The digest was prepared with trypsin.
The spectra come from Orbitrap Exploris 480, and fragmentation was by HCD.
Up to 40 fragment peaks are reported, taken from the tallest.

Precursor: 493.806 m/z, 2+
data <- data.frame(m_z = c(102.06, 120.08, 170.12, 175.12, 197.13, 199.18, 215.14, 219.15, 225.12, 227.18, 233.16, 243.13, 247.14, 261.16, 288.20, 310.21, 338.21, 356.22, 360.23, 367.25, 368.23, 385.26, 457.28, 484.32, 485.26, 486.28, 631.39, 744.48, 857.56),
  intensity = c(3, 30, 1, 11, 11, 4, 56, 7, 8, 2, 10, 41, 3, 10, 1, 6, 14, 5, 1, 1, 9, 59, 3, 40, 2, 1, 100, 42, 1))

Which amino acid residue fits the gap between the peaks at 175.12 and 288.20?
The gap is 113.08, which matches leucine or isoleucine (L/I), residue mass 113.08.

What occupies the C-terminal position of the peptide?
Arginine (R)

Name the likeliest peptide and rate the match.
ELIFVPLR
Probability: 99%

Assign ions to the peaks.
102.06 -> a1, 120.08 -> F immonium, 175.12 -> y1, 197.13 -> int. VP, 199.18 -> int. LI-CO, 215.14 -> a2, 219.15 -> int. FV-CO, 225.12 -> b2-H2O, 227.18 -> int. LI, 233.16 -> int. IF-CO, 243.13 -> b2, 247.14 -> int. FV, 261.16 -> int. IF, 288.20 -> y2, 310.21 -> int. VPL, 338.21 -> b3-H2O, 356.22 -> b3, 360.23 -> int. IFV, 367.25 -> y3-H2O, 368.23 -> y3-NH3, 385.26 -> y3, 457.28 -> int. IFVP, 484.32 -> y4, 631.39 -> y5, 744.48 -> y6, 857.56 -> y7

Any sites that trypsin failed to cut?
Zero.

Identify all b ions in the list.
b2 and b3.

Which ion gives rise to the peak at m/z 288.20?
m/z 288.20 is labelled y2, which refers to the last 2 residues (LR), charge 1+.

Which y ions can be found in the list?
y1, y2, y3, y4, y5, y6 and y7.